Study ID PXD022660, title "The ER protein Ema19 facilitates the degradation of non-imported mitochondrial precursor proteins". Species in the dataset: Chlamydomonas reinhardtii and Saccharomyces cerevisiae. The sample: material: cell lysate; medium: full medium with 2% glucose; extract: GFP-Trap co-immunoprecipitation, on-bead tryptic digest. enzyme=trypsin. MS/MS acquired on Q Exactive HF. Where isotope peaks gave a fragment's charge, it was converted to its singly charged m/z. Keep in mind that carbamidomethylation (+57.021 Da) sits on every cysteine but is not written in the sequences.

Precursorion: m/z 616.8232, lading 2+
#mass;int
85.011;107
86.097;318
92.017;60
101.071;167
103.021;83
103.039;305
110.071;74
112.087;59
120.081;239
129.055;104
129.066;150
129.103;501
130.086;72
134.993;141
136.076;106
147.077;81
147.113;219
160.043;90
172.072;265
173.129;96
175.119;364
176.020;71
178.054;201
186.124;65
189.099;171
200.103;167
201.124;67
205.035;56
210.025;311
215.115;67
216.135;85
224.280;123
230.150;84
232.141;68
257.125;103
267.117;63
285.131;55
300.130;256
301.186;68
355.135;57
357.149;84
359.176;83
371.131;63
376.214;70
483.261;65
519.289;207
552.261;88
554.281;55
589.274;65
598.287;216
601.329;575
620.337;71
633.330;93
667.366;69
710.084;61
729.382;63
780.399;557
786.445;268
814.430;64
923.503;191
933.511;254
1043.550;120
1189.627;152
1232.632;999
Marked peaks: y1 +K at 147.113, y3 +QT at 376.214, y5 +PQ at 601.329, y7 +GK at 786.445, y8 +F at 933.511, b2 +[Carbamyl]-GA at 172.072, b3 +Q at 300.130, y1-H2O at 129.103, y1-NH3 at 130.086, y2-H2O at 230.150, y9-H2O at 1043.550, parent at 1232.632, imm. Q at 101.071, imm. F at 120.081
Proposed sequence: [Carbamyl]-GAQFGKPQQTK, probability 75%
Observed mass: 1231.632 Da